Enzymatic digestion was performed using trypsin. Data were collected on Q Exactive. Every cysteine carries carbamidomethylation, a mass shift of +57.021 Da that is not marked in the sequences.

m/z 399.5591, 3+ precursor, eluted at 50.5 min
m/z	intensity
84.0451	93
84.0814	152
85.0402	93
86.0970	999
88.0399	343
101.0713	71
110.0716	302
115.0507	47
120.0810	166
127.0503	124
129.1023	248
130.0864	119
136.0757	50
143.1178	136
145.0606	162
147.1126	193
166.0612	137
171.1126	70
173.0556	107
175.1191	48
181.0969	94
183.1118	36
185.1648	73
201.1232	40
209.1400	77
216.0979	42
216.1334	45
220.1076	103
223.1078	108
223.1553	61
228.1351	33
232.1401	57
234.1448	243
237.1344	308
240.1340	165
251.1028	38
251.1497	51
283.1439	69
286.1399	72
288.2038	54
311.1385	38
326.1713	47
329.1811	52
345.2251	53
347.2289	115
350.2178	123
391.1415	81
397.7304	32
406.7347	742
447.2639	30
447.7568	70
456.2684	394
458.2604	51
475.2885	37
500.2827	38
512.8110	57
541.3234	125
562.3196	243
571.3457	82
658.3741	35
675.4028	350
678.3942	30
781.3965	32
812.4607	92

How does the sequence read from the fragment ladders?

Precursor neutral mass is 1195.655 Da (m/z 399.5591, charge state 3+).

Starting from water plus a proton (19.018), the y series reads from the C-terminus:
y1 147.1126: +128.0948 = K
y2 234.1448: +87.0322 = S
y3 347.2289: +113.0841 = L/I
y4 475.2885: +128.0596 = Q
y5 562.3196: +87.0311 = S
y6 675.4028: +113.0832 = L/I
y7 812.4607: +137.0579 = H
Intact peptide (MH+) less the final y ion: 384.20 = a stretch of undetermined residues

b fragments, read from the N-terminus, starting with one proton (1.007):
b2 173.0556: +172.0483 = possibly D + G
b3 286.1399: +113.0843 = L/I

b 286.1399 plus y 812.4607 differs from the neutral mass plus two protons by 99.07 = V

So far the sequence reads (172.0483 Da)LVHLSQLSK, with masses in place of the unread parts. Any L could be I.

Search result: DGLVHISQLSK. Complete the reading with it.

The gap of 172.0483 is DG, calculated 172.048.
The whole peptide comes to 1195.656 Da, against 1195.655 measured.

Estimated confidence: 0.99
What each peak is: 86.0970 -> immonium L/I, 406.7347 -> y7^2, 456.2684 -> y8^2, 675.4028 -> y6, 88.0399 -> a1, 237.1344 -> VH internal, 110.0716 -> immonium H, 129.1023 -> y1-18, 562.3196 -> y5, 234.1448 -> y2, 147.1126 -> y1, 145.0606 -> a2, 84.0814 -> immonium K-17, 143.1178 -> GL-28 internal, 541.3234 -> y10^2, 350.2178 -> LVH internal, 130.0864 -> y1-17, 347.2289 -> y3, 173.0556 -> b2, 84.0451 -> immonium Q-17, 812.4607 -> y7, 209.1400 -> VH-28 internal, 286.1399 -> b3, 101.0713 -> immonium Q, 447.7568 -> y8-17^2, 171.1126 -> GL internal, 223.1553 -> HI-28 internal, 512.8110 -> y9^2, 329.1811 -> ISQ internal, 458.2604 -> y4-17, 251.1497 -> HI internal, 216.1334 -> y2-18, 216.0979 -> SQ internal, 201.1232 -> IS internal, 475.2885 -> y4, 183.1118 -> IS-18 internal, 658.3741 -> y6-17, 397.7304 -> y7-18^2, 447.2639 -> y8-18^2